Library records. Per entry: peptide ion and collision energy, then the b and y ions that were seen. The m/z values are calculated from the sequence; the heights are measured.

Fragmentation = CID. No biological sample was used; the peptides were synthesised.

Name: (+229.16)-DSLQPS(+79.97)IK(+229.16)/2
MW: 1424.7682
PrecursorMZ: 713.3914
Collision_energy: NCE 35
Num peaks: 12
345.197 11 b1
376.276 18 y1
377.209 4 y4++
432.229 3 b2
489.360 20 y2
545.313 7 b3
656.358 37 y3
673.372 100 b4
753.411 23 y4
994.554 1 y6
1050.507 1 b7
1081.586 7 y7

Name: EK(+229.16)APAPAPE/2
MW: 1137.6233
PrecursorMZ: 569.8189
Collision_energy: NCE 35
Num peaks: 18
245.113 93 y2
316.150 3 y3
363.721 3 b5++
412.247 4 b6++
413.203 52 y4
447.766 20 b7++
484.240 4 y5
487.308 13 b2
496.292 26 b8++
505.298 8 y8++
558.345 26 b3
581.293 13 y6
652.330 5 y7
655.398 2 b4
726.435 78 b5
823.488 1 b6
894.525 100 b7
991.577 1 b8

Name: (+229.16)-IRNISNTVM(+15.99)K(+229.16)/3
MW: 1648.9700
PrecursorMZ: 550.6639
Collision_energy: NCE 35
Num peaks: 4
376.276 11 y1
514.806 33 b7++
523.311 100 y2
564.340 22 b8++

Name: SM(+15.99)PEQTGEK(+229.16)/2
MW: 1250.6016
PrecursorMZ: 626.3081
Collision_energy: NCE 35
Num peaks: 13
235.075 2 b2
376.276 4 y1
461.170 2 b4
505.318 2 y2
509.274 100 y7++
562.340 9 y3
582.792 2 y8++
589.229 3 b5
663.387 7 y4
690.276 3 b6
791.446 4 y5
876.340 2 b8
1017.541 15 y7

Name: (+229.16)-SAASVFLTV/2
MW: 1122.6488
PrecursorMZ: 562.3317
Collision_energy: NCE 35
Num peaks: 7
219.134 41 y2
332.218 6 y3
479.286 12 y4
546.308 6 b4
645.377 24 b5
792.445 35 b6
905.529 100 b7

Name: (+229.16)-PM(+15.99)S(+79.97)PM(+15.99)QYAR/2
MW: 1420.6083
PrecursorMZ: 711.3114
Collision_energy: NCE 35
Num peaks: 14
246.156 3 y2
409.219 8 y3
474.258 4 b2
537.278 9 y4
548.204 2 y8++
641.257 4 b3
684.313 6 y5
781.366 100 y6
885.345 4 b5
948.365 3 y7
1013.404 7 b6
1095.400 1 y8
1176.467 4 b7
1247.504 5 b8